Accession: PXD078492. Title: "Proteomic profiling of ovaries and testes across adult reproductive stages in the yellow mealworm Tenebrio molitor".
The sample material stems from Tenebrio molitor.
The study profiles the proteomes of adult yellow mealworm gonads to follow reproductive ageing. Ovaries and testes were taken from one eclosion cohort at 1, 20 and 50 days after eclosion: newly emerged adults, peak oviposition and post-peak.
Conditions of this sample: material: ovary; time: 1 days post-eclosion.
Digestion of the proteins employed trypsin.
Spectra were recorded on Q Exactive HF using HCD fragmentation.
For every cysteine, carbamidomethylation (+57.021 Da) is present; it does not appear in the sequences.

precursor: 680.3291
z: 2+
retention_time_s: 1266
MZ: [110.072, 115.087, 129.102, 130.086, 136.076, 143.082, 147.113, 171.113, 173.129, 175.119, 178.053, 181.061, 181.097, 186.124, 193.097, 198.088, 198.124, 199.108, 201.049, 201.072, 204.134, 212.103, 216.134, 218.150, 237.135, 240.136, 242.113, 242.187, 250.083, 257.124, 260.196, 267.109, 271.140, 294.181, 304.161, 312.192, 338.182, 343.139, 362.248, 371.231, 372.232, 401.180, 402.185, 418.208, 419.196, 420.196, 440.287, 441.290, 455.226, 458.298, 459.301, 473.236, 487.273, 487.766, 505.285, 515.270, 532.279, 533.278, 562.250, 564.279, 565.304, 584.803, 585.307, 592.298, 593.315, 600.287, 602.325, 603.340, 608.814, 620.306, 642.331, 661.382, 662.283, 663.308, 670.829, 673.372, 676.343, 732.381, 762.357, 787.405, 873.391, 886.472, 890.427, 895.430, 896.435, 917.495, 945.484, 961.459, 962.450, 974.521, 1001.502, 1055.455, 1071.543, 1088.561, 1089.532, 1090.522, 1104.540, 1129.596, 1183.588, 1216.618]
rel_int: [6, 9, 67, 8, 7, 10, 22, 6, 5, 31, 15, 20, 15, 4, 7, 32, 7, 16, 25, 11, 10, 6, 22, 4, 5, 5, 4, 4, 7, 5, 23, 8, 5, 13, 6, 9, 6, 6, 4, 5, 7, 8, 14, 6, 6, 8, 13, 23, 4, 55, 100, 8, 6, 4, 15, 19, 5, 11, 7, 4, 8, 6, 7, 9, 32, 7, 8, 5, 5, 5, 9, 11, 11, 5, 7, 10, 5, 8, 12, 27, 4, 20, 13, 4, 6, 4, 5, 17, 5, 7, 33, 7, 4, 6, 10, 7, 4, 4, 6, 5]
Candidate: AAQQAQSIEEER, probability 0.90
PTMs: none
Elemental formula: C54H90N18O23
Explained intensity: 11%
Bonds covered: 8 of 11
From protein: Talin-2 (GEV33_010389, A0A8J6HE31)
Neutral mass: 1358.644 Da
Order not shown by the fragments: S7-I8
Peak assignments:
- y1, 175.119
- y8, 961.459
- y7, 890.427
- y6, 762.357
- y9, 1089.532
- b2, 143.082
- a2, 115.087
- y10-H2O 2+, 600.287
- y4, 562.250
- y2, 304.161
- b3, 271.140
- y7-NH3, 873.391
Likely interfering peptide: AASKDVNAAINER (2+, m/z 679.85): b5 473.236, y5 602.325, y7 787.405, y8 886.472, y9 1001.502, y10 1129.596